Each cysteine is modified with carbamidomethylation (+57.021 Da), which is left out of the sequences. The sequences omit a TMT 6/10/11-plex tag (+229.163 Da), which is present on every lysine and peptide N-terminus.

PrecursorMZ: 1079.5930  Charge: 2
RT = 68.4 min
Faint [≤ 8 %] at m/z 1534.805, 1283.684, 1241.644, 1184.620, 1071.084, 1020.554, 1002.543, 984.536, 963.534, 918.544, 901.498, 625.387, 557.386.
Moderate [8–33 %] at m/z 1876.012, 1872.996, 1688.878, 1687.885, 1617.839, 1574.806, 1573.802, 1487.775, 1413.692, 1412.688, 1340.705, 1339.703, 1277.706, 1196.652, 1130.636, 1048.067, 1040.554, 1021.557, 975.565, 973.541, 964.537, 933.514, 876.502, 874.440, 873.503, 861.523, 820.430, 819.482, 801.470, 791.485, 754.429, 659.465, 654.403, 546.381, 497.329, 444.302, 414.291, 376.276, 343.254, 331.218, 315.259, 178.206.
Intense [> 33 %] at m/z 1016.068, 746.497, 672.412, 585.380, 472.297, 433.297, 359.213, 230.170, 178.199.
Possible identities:
1. EIISFGSGYGGN(deam)SLLGK [0.99]
PTMs: deamidation on N12 | Chemical formula: C92[13C]8H158N20[15N]2O30 | Calculated monoisotopic mass: 2157.1723 Da | Error: -0.4 ppm | Intensity explained: 61% | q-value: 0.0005 | From protein: Phosphoenolpyruvate carboxykinase, cytosolic [GTP] (Pck1, Q9Z2V4) | Organism: Mus musculus | Residues the ladder does not order: none
Matched peaks: 376.28 = y1; 433.30 = y2; 546.38 = y3; 659.47 = y4; 746.50 = y5; 861.52 = y6; 918.54 = y7; 975.57 = y8; 1339.70 = y12; 1573.80 = y14; 359.21 = b1; 472.30 = b2; 585.38 = b3; 672.41 = b4; 819.48 = b5; 876.50 = b6; 963.53 = b7; 1020.55 = b8; 1412.69 = b12; 654.40 = b4-H2O; 801.47 = b5-H2O; 1002.54 = b8-H2O; 331.22 = a1; 444.30 = a2; 557.39 = a3; 791.49 = a5; 1071.08 = prec-NH3 2+; 230.17 = intact tag; 964.54 = b7 M+1; 1574.81 = y14 M+1

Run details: The sample was prepared from Mus musculus. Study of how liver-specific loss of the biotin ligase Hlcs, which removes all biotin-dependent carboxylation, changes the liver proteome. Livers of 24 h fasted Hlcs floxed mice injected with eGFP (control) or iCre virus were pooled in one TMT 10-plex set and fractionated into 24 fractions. The sample: run type: fraction series; material: liver; genotype: Hlcs floxed; time: 24 h fasted; tmt mix: eGFP-injected control and iCre-injected Hlcs liver knockout; fraction: 10. Protein cleavage by trypsin. Setup: Orbitrap Fusion Lumos, HCD.